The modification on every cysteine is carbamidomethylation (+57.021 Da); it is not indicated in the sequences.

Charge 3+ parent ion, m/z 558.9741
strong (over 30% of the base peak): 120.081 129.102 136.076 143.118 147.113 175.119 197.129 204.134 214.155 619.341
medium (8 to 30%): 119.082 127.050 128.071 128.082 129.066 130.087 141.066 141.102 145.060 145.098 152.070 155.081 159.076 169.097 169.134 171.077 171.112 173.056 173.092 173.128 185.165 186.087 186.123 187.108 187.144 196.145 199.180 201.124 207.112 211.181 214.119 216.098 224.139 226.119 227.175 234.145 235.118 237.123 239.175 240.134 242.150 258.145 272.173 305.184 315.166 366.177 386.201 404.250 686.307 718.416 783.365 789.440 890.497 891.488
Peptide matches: {"GSVSAVAGGVTAVGSAVASK": "fairly high, 90%"}
Elemental formula: C70H123N21O26
Error: +3.4 ppm
Bond coverage: 9 of 19
Protein's organism: Taeniopygia guttata
Observed mass: 1673.900 Da
Annotated peaks: y1 (147.113), y2 (234.145), y3 (305.184), y4 (404.250), y7 (619.341), y8 (718.416), y9 (789.440), y10 (890.497), b2 (145.060), y1-H2O (129.102), y1-NH3 (130.087), b2-H2O (127.050), b3-H2O (226.119), internal AGG (186.087), internal GGV (214.119), internal GSA (216.098), internal VSA-H2O (240.134), internal AVA (242.150), internal VSA (258.145), internal GGVT (315.166)

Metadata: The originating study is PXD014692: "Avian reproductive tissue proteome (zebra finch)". Sample from Taeniopygia guttata. Conditions of this sample: run type: fraction series; extract: RIPA buffer protein extract, SDS-PAGE in-gel tryptic digest. The digestion used trypsin. Data were collected with HCD fragmentation on Q Exactive.